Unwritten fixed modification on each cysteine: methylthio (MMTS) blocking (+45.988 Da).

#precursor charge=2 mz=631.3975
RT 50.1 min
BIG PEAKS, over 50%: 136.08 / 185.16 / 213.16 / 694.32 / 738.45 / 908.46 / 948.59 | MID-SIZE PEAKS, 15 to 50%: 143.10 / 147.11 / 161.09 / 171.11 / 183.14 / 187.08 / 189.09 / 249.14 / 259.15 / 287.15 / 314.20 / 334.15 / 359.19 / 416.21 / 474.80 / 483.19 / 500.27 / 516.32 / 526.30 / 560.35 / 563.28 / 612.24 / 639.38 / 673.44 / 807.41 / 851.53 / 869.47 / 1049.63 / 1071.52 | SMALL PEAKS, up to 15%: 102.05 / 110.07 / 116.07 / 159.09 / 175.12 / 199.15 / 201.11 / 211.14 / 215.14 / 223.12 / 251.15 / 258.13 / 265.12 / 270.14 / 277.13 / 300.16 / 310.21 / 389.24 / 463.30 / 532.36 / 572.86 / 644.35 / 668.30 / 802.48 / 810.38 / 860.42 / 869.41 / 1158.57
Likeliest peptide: VLTPLVLHIEK
Assignment confidence: 99%
Monoisotopic mass: 1260.7806 Da; Precursor mass error: -0.1 ppm; Explained intensity: 38%; Bonds covered: 8 of 10; Source protein: ZP-domain containing protein Ig-like domain-containing protein (AOXY_G4408, A0AAD8LT28); Residues: 237-247; Measured neutral mass: 1260.780 Da; Residues whose order the peaks leave open: V1-L2, I9-E10
Annotation:
- y(1)+, 147.11
- y(3)+, 389.24
- y(4)+, 526.30
- y(5)+, 639.38
- y(6)+, 738.45
- y(7)+, 851.53
- y(8)+, 948.59
- y(8)++, 474.80
- y(9)+, 1049.63
- b(2)+, 213.16
- b(3)+, 314.20
- y(9)-H2O++, 516.32
- y(10)-H2O++, 572.86
- a(2)+, 185.16
- int. PLV, 310.21
- int. LVLH, 463.30
- int. PLVLH, 560.35
- int. PLVLHI, 673.44
- Imm-H, 110.07

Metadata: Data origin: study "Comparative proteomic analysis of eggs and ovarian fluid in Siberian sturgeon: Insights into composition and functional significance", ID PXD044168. Organism of origin: Acipenser baerii. The peptides come from proteins digested with trypsin. Data acquired on Orbitrap Exploris 480.